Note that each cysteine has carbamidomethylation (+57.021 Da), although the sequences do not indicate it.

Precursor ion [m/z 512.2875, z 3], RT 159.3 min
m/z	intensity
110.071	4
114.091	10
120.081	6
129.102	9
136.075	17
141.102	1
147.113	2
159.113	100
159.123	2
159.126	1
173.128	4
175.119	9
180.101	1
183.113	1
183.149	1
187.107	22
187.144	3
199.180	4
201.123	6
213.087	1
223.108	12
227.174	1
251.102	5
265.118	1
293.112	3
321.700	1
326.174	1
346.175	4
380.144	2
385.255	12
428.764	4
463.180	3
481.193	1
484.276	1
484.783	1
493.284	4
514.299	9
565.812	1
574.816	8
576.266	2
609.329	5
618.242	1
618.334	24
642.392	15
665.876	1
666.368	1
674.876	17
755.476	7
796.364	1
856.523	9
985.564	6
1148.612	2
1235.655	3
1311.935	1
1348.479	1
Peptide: SVISYETIKEPLR (99%)
Formula: C69H115N17O22 | Calculated mass: 1533.8403 Da | Error: +0.3 ppm | Intensity explained: 82% | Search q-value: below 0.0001 | Protein: ATP synthase subunit gamma (TRIADDRAFT_63188, B3RI33) | Location: 166-178 | Measured neutral mass: 1533.841 Da | Order not shown by the fragments: S1-V2, P11-L12
Assignments:
y1: 175.119
y3: 385.255
y4: 514.299
y5: 642.392
y5^2: 321.700
y6: 755.476
y7: 856.523
y7^2: 428.764
y8: 985.564
y8^2: 493.284
y9^2: 574.816
y10: 1235.655
y10^2: 618.334
y11^2: 674.876
b2: 187.107
y9-H2O^2: 565.812
y10-H2O^2: 609.329
y11-H2O^2: 665.876
y11-NH3^2: 666.368
a2: 159.113
internal IS-CO: 173.128
internal IS-H2O: 183.113
internal IS: 201.123
internal SY-CO: 223.108
internal SY: 251.102
internal YE-CO: 265.118
internal YE: 293.112
internal SYE: 380.144
internal SYET: 481.193
imm. Y: 136.075

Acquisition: Organism of origin: Trichoplax sp. H2. Sample details: material: whole animals. The sample was digested using trypsin. Which instrument and fragmentation? Q Exactive and HCD.